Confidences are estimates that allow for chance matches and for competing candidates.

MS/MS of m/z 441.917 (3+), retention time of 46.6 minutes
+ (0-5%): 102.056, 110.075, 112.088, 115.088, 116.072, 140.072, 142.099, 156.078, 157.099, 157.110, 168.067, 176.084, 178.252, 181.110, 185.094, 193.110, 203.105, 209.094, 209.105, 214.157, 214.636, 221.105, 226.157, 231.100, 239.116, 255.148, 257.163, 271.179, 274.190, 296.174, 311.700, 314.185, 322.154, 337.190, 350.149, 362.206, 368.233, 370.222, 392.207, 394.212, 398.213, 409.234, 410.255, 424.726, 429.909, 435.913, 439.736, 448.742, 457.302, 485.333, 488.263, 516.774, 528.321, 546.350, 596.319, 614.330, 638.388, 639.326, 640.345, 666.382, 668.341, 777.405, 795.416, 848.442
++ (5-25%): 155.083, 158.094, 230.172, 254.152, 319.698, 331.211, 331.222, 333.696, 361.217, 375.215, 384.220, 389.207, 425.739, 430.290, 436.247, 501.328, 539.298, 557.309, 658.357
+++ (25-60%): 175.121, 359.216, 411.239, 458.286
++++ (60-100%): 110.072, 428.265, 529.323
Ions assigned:
| m/z | ion |
|---|---|
| 175.121 | y1 +R |
| 274.190 | y2 +V |
| 331.211 | y3 +G |
| 428.265 | y4 +P |
| 214.636 | y4++ |
| 557.309 | y5 +E |
| 658.357 | y6 +T |
| 795.416 | y7 +H |
| 398.213 | y7++ |
| 359.216 | b1 +(tmt)-E |
| 458.286 | b2 +V |
| 529.323 | b3 +A |
| 666.382 | b4 +H |
| 333.696 | b4++ |
| 384.220 | b5++ +T |
| 448.742 | b6++ +E |
| 157.110 | y1-H2O |
| 158.094 | y1-NH3 |
| 257.163 | y2-NH3 |
| 314.185 | y3-NH3 |
| 410.255 | y4-H2O |
| 411.239 | y4-NH3 |
| 539.298 | y5-H2O |
| 640.345 | y6-H2O |
| 777.405 | y7-H2O |
| 389.207 | y7-H2O++ |
| 848.442 | y8-H2O |
| 424.726 | y8-H2O++ |
| 375.215 | b5-H2O++ |
| 439.736 | b6-H2O++ |
| 488.263 | b7-H2O++ |
| 516.774 | b8-H2O++ |
| 331.222 | a1 |
| 430.290 | a2 |
| 501.328 | a3 |
| 638.388 | a4 |
| 435.913 | precursor-H2O+++ |
| 155.083 | internal PG |
| 157.099 | internal GV |
| 181.110 | internal AH-CO |
| 203.105 | internal TE-CO |
| 209.105 | internal AH |
| 221.105 | internal HT-H2O |
| 231.100 | internal TE |
| 239.116 | internal HT |
| 254.152 | internal PGV |
| 102.056 | Imm-E |
| 110.072 | Imm-H |
| 112.088 | Imm-R-NH3 |
| 230.172 | intact tag |
| 436.247 | precursor-H2O+++ isotope |
Peptide: (tmt)-EVAHTEPGVR
Estimated probability: 0.99
Elemental formula: C54[13C]4H95N16[15N]O18
Explained intensity: 85%
Cleavages seen: 9 of 9
Protein match: Elongation factor P (efp, B8FQ76)
Taxon: Desulfitobacterium hafniense
Measured neutral mass: 1322.729 Da
Order taken from the database: none

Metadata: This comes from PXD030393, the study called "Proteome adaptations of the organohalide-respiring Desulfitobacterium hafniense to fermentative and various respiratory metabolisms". The sample analysed here came from Desulfitobacterium hafniense DCB-2. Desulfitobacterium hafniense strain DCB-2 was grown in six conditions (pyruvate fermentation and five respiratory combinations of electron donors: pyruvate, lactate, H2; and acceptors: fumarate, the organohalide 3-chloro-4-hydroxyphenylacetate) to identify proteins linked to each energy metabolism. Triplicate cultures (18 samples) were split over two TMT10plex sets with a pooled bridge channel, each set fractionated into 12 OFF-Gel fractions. Sample conditions: strain: DCB-2; material: cells; extract: OFF-Gel peptide fraction; fraction: 05. Protein cleavage by trypsin. Acquisition details: instrument Orbitrap Fusion Lumos, fragmentation HCD.